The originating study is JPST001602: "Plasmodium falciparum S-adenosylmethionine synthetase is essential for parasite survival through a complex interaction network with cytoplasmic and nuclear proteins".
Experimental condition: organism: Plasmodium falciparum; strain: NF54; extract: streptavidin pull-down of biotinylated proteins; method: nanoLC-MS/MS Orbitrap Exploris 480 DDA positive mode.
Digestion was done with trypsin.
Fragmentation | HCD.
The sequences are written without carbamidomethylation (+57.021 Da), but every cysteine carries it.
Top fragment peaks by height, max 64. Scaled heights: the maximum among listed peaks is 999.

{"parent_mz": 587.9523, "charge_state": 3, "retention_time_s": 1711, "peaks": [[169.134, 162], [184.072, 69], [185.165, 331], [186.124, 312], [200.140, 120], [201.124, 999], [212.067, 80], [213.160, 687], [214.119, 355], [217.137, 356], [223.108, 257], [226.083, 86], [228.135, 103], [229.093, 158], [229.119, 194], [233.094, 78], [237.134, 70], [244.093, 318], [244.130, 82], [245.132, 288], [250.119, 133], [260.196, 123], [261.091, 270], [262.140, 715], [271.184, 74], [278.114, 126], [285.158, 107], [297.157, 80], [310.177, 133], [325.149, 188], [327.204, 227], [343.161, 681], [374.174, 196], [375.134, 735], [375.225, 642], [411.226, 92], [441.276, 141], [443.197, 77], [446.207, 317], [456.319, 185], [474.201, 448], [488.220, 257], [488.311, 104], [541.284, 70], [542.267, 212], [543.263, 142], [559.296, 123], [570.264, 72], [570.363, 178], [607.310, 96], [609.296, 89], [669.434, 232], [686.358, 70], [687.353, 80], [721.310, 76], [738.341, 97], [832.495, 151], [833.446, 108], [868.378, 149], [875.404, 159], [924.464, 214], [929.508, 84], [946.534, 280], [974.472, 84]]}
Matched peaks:
* 721.310 = y5
* 868.378 = y6 +F
Best candidate: NPLVNNELFCNYHK, probability 0.60; else something unlisted, probability 0.40
Another precursor seems to contribute: DINYVNPVIK [z=2] - b2 229.119, y2 260.196, b3 343.161, y4 456.319, y5 570.363, y6 669.434, y7 832.495, y8 946.534